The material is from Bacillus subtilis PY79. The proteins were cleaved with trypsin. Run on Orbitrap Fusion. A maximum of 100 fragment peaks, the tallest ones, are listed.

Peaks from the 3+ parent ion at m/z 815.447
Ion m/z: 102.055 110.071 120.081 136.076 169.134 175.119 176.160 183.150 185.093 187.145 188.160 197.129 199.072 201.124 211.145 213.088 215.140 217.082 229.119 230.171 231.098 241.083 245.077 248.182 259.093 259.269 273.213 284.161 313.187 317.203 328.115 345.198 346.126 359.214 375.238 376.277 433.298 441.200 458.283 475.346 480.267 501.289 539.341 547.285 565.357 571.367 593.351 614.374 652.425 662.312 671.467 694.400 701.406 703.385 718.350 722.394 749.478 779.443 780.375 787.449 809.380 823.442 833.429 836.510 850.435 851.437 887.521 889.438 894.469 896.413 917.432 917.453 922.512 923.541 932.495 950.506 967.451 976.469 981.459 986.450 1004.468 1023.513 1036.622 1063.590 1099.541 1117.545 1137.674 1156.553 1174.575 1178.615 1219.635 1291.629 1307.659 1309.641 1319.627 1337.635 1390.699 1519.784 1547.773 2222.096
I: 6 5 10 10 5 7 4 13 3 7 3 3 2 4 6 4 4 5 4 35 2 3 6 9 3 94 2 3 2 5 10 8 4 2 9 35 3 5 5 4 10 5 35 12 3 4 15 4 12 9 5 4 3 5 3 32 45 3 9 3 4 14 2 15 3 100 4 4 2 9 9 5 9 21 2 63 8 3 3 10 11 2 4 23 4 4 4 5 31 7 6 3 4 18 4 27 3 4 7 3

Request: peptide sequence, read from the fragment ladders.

The 3+ precursor ion, m/z 815.447, has neutral mass 2443.319 Da.

Reading from the C-terminal end, the y series starts at water plus a proton (19.018):
y1 376.277: +357.259 = K(+229.16)
y2 539.341: +163.064 = Y
y3 652.425: +113.084 = L/I
y4 749.478: +97.053 = P
y5 836.510: +87.032 = S
y6 923.541: +87.031 = S
y7 1036.622: +113.081 = L/I
y8 1137.674: +101.052 = T
MH+ minus the last y ion: 1306.65 = a gap, not read here

Take a proton (1.007) as the start and read the b series from the N-terminus:
b1 317.203: +316.196 = S with the terminal +229.16
b2 480.267: +163.064 = Y
b3 593.351: +113.084 = L/I
b4 722.394: +129.043 = E
b5 851.437: +129.043 = E
b6 950.506: +99.069 = V
b7 1063.590: +113.084 = L/I
b8 1178.615: +115.025 = possibly D
b9 1307.659: +129.044 = E

From these steps alone: [TMT6plex]-SYLEEVL{115.025}ETLSSPLYK[TMT6plex]. Mass does not tell L from I, so L stands for either.

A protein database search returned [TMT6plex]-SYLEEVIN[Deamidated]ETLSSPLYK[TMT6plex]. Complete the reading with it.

N[Deamidated] accounts for the 115.025 gap (calc. 115.027).
Total: 2443.314 Da calculated, 2443.319 Da from the precursor.

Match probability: 99%
Fragment annotation:
* 102.055 = immonium E
* 136.076 = immonium Y
* 183.150 = internal PL-28
* 185.093 = internal SP
* 187.145 = internal TL-28
* 197.129 = internal TL-18
* 201.124 = internal LS
* 211.145 = internal PL
* 213.088 = internal ET-18
* 215.140 = internal TL
* 217.082 = internal N[Deamidated]E-28
* 229.119 = internal EV
* 230.171 = cleaved tag
* 231.098 = internal ET
* 241.083 = internal EE-18
* 245.077 = internal N[Deamidated]E
* 259.093 = internal EE
* 317.203 = b1
* 328.115 = internal N[Deamidated]ET-18
* 346.126 = internal N[Deamidated]ET
* 376.277 = y1
* 480.267 = b2
* 539.341 = y2
* 565.357 = a3
* 593.351 = b3
* 652.425 = y3
* 694.400 = a4
* 722.394 = b4
* 749.478 = y4
* 823.442 = a5
* 833.429 = b5-18
* 836.510 = y5
* 851.437 = b5
* 922.512 = a6
* 923.541 = y6
* 932.495 = b6-18
* 950.506 = b6
* 1036.622 = y7
* 1063.590 = b7
* 1137.674 = y8
* 1178.615 = b8
* 1307.659 = b9
* 1390.699 = b10-18